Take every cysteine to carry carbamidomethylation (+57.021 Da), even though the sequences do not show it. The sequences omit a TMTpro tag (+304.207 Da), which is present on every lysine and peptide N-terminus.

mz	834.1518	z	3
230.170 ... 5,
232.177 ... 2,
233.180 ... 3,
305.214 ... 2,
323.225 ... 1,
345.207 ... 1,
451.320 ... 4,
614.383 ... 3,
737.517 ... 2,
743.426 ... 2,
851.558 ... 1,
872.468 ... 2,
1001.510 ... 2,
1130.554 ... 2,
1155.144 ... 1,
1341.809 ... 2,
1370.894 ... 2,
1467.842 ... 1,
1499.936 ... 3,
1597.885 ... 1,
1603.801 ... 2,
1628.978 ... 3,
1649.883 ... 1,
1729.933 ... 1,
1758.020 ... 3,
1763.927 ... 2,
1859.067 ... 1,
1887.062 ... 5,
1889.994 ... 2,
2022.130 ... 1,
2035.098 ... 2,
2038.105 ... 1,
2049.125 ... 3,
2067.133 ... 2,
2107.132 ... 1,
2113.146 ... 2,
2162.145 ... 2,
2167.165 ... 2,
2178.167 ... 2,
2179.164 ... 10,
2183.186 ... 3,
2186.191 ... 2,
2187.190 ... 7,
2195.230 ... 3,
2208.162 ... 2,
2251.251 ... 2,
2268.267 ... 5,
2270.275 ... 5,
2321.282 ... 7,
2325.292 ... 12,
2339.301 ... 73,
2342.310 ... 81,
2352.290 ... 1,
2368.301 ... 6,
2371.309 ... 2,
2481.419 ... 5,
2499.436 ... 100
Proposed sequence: KNSKEEEEYK
Confidence: strong
Mods: only the fixed ones
Formula: C86[13C]28H186N18[15N]8O34
Calculated mass: 2499.4327 Da
Error: +0.4 ppm
Intensity explained: 10%
Backbone bonds with an ion: 8 of 9
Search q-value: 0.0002
Protein's organism: Rattus norvegicus
Order not shown by the fragments: S3-K4
Matched peaks: b8 (1887.062) | y1 (451.320) | b5 (1499.936) | y2 (614.383) | b7 (1758.020) | b6 (1628.978) | b1 (737.517) | y5 (1001.510) | tag ion (305.214) | y3 (743.426) | y4 (872.468) | y9 (1763.927) | y6 (1130.554) | b4 (1370.894) | y8 (1649.883) | b2 (851.558) | a8 (1859.067)

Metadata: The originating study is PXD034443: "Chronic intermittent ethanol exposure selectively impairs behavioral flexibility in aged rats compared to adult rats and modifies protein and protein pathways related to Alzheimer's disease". Organism of origin: Rattus norvegicus. The sample: material: hippocampus; time: aged (70 weeks old at start); tmt mix: ethanol gavage and water gavage rats; fraction: 6. Proteins were digested with trypsin. Data were collected on Q Exactive HF.